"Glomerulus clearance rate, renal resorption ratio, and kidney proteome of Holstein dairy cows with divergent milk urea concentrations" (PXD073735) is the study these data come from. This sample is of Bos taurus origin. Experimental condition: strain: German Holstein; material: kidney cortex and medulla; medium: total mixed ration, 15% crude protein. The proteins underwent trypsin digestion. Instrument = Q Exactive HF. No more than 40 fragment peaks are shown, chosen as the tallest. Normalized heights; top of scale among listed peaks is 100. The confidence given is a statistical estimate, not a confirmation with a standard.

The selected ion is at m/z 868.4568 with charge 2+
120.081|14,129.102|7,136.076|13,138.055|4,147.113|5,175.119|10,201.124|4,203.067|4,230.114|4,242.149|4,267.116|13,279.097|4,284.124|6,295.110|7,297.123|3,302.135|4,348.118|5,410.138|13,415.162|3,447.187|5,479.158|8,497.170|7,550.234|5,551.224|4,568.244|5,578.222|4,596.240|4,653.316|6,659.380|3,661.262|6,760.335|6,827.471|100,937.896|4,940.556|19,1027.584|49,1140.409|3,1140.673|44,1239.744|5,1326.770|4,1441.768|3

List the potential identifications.
1. MYDSVLSLPAALQATR (prob. 99%)

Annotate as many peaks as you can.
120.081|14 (n/a),129.102|7 (n/a),136.076|13 (Imm-Y),138.055|4 (n/a),147.113|5 (n/a),175.119|10 (y1),201.124|4 (internal-LS),203.067|4 (internal-DS),230.114|4 (n/a),242.149|4 (internal-LQ),267.116|13 (a2),279.097|4 (internal-YD),284.124|6 (internal-DSV-H2O),295.110|7 (b2),297.123|3 (n/a),302.135|4 (internal-DSV),348.118|5 (n/a),410.138|13 (b3),415.162|3 (n/a),447.187|5 (n/a),479.158|8 (b4-H2O),497.170|7 (b4),550.234|5 (n/a),551.224|4 (n/a),568.244|5 (a5),578.222|4 (b5-H2O),596.240|4 (b5),653.316|6 (n/a),659.380|3 (y6),661.262|6 (n/a),760.335|6 (n/a),827.471|100 (y8),937.896|4 (n/a),940.556|19 (y9),1027.584|49 (y10),1140.409|3 (n/a),1140.673|44 (y11),1239.744|5 (y12),1326.770|4 (y13),1441.768|3 (n/a)

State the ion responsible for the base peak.
m/z 827.471 is y8: the last 8 residues (PAALQATR), charge 1+.

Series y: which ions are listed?
y1, y6, y8, y9, y10, y11, y12 and y13.

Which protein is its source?
Claudin-7 (CLDN7, Q3B7N4), residues 66 to 81.

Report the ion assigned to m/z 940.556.
m/z 940.556: y9, the last 9 residues (LPAALQATR), charge 1+.